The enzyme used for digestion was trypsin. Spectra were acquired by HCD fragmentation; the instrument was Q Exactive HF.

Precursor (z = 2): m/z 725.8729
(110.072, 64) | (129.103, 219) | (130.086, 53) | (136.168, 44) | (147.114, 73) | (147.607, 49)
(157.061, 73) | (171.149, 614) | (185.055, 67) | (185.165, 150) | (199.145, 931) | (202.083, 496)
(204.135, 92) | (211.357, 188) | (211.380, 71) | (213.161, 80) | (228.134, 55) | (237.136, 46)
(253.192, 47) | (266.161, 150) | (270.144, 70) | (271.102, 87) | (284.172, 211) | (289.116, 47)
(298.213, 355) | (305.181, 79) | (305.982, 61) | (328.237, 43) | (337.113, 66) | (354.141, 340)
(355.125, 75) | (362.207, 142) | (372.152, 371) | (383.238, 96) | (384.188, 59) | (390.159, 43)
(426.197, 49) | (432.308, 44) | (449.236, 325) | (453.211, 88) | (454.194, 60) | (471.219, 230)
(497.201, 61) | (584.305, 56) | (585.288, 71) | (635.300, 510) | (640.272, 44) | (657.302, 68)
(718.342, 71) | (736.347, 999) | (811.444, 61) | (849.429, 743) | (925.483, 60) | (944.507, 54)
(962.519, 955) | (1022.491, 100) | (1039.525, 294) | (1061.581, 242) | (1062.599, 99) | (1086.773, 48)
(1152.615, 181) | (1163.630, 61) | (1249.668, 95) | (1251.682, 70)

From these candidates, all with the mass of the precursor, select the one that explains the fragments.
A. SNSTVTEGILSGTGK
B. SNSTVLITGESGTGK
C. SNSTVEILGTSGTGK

Answer: B, SNSTVLITGESGTGK. Matching the b and y ions to the spectrum gives 11 for A, 14 for B and 11 for C.

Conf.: confident
Peak identities: y1-H2O 129.103 | y1-NH3 130.086 | y1 147.114 | b2-NH3 185.055 | internal VL-CO 185.165 | b2 202.083 | y2 204.135 | internal VL 213.161 | b3-H2O 271.102 | b3 289.116 | y3 305.181 | y4 362.207 | b4-H2O 372.152 | b4 390.159 | y5 449.236 | b5-H2O 471.219 | b6-H2O 584.305 | b6-NH3 585.288 | y7 635.300 | y8-H2O 718.342 | y8 736.347 | y9 849.429 | y10-H2O 944.507 | y10 962.519 | y11 1061.581 | y13 1249.668
Probable second peptide in the scan: VVVLNNSNNIVHK [z=2] - b2 199.145 | y2 284.172 | b3 298.213 | y3 383.238 | y7 811.444 | y8 925.483 | y9 1039.525 | y10 1152.615 | y11 1251.682